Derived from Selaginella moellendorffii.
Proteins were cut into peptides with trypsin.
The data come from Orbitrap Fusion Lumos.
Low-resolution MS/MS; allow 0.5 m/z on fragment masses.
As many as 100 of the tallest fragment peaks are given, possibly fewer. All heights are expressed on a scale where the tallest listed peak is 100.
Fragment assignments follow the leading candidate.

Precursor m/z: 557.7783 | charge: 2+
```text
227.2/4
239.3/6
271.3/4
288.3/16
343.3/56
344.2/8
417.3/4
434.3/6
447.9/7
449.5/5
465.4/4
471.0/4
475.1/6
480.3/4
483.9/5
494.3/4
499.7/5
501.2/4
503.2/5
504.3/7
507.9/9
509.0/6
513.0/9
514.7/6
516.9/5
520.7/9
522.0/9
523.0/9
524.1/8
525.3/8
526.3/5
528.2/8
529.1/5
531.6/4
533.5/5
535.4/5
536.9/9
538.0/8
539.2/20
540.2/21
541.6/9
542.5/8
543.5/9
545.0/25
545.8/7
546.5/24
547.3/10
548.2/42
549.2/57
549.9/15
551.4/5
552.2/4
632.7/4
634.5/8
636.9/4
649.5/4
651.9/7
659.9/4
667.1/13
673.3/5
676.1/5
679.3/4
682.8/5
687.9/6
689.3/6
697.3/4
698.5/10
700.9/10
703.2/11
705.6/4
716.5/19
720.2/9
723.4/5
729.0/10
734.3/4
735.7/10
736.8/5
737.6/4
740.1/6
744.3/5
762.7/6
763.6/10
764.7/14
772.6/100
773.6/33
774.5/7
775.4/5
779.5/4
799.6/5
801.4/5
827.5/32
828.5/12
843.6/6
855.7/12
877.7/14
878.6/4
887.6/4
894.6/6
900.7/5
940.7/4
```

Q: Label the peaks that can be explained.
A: [(271.3, "y2-17"), (288.3, "y2"), (343.3, "b3"), (417.3, "y3"), (546.5, "y4"), (549.2, "parent-18^2"), (551.4, "b5-18"), (698.5, "b6"), (772.6, "y6"), (773.6, "y6 M+1"), (827.5, "b7"), (828.5, "b7 M+1"), (887.6, "y7")]

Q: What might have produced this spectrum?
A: RADPEEELR
Probability: 99%

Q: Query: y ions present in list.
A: y2, y3, y4, y6 and y7.